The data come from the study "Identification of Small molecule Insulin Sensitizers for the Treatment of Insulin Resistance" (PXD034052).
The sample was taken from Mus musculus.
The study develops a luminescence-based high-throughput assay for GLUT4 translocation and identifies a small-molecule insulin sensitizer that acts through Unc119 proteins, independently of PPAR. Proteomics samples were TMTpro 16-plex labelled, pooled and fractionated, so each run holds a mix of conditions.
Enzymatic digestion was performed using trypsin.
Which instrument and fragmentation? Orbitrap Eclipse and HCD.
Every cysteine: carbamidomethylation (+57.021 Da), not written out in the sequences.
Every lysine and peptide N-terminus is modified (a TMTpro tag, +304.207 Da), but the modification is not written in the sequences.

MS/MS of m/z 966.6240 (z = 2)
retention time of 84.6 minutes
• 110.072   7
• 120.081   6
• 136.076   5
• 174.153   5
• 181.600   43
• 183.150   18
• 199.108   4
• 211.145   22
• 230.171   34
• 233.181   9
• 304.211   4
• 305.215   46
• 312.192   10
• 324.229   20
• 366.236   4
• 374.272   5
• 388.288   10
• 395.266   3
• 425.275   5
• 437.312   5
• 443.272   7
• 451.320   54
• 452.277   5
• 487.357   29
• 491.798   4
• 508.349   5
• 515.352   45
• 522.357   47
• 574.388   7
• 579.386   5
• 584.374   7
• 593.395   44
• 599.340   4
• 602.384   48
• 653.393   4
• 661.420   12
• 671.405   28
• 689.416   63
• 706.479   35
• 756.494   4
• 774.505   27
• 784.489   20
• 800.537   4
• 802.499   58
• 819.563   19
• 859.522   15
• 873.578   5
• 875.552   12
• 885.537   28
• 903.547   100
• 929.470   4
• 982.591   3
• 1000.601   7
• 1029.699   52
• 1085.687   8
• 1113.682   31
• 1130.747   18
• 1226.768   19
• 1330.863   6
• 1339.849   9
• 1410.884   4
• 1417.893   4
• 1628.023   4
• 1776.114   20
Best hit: PLSSLTPLILAAK
Confidence: 70%
Runners-up: PLSSLTPLIIAAK, probability 30%
Peak identities (first sequence): 183.150 internal PL-CO, 199.108 internal TP, 211.145 internal PL, 305.215 whole tag, 312.192 internal LTP, 324.229 internal PLI, 374.272 a1, 425.275 internal LTPL, 437.312 internal PLIL, 451.320 y1, 487.357 a2, 508.349 internal PLILA, 515.352 b2, 522.357 y2, 574.388 a3, 579.386 internal PLILAA, 584.374 b3-H2O, 593.395 y3, 602.384 b3, 661.420 a4, 671.405 b4-H2O, 689.416 b4, 706.479 y4, 774.505 a5, 784.489 b5-H2O, 802.499 b5, 819.563 y5, 875.552 a6, 885.537 b6-H2O, 903.547 b6, 982.591 b7-H2O, 1000.601 b7, 1029.699 y7, 1085.687 a8, 1113.682 b8, 1130.747 y8, 1226.768 b9, 1330.863 y10, 1339.849 b10, 1410.884 b11, 1417.893 y11